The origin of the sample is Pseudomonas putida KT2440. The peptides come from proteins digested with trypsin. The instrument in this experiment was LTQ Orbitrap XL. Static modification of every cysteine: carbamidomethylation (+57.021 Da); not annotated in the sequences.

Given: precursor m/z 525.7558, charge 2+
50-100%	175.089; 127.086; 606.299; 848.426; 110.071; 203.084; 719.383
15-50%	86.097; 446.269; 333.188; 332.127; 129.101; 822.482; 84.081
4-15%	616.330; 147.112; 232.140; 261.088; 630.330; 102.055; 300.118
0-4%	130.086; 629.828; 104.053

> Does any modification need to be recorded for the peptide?
Modifications to report: none.

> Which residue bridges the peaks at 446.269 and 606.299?
A residue mass of 160.031, that of cysteine (C) with carbamidomethylation, matches the observed gap of 160.030.

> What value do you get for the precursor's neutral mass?
Applying (m/z − 1.00728) × 2 yields 1049.497 Da.

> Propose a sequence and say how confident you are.
AMELCLTGR
Match confidence: 99%

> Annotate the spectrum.
86.097 (imm. L/I), 102.055 (imm. E), 104.053 (imm. M), 175.089 (a2), 203.084 (b2), 232.140 (y2), 261.088 (ME internal), 332.127 (b3), 333.188 (y3), 446.269 (y4), 606.299 (y5), 719.383 (y6), 848.426 (y7)

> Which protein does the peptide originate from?
enoyl-CoA hydratase (PP_2217, Q88KS2), residues 155 to 163.

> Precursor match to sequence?
Theory gives m/z 525.7572; the error is then -2.6 ppm.

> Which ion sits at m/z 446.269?
The annotation at m/z 446.269 is y4, which stands for the last 4 residues (LTGR), charge 1+.

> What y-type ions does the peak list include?
y2, y3, y4, y5, y6 and y7.